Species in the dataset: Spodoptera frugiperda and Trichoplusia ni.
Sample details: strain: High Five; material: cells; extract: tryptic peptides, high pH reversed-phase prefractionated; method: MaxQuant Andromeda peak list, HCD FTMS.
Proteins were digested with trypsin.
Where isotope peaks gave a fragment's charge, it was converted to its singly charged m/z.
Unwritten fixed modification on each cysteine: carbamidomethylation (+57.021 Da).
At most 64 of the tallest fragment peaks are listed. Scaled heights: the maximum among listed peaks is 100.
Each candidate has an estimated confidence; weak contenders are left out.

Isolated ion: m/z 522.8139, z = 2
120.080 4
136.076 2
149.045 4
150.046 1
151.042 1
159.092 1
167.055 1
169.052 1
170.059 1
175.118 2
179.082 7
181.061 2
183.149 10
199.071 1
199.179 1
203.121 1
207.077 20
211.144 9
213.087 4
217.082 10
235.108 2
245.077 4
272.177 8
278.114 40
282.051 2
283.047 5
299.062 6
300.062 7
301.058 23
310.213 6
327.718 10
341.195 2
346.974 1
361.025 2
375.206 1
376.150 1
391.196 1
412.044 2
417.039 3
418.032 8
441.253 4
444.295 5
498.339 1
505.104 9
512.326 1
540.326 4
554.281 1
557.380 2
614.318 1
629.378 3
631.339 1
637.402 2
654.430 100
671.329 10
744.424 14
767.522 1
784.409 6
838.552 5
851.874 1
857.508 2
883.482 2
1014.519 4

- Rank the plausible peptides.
  (+43.01)-YAIPIVLGR, fairly confident

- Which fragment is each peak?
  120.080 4 none
136.076 2 Imm-Y
149.045 4 none
150.046 1 none
151.042 1 none
159.092 1 none
167.055 1 none
169.052 1 none
170.059 1 none
175.118 2 y1+
179.082 7 a1+
181.061 2 none
183.149 10 int IP-CO
199.071 1 none
199.179 1 none
203.121 1 none
207.077 20 b1+
211.144 9 int IP
213.087 4 none
217.082 10 none
235.108 2 none
245.077 4 none
272.177 8 none
278.114 40 b2+
282.051 2 none
283.047 5 none
299.062 6 none
300.062 7 none
301.058 23 none
310.213 6 int PIV
327.718 10 y6++
341.195 2 none
346.974 1 none
361.025 2 none
375.206 1 none
376.150 1 none
391.196 1 b3+
412.044 2 none
417.039 3 none
418.032 8 none
441.253 4 none
444.295 5 y4+
498.339 1 none
505.104 9 none
512.326 1 none
540.326 4 none
554.281 1 none
557.380 2 y5+
614.318 1 none
629.378 3 none
631.339 1 none
637.402 2 y6-NH3+
654.430 100 y6+
671.329 10 none
744.424 14 none
767.522 1 y7+
784.409 6 none
838.552 5 y8+
851.874 1 none
857.508 2 none
883.482 2 none
1014.519 4 none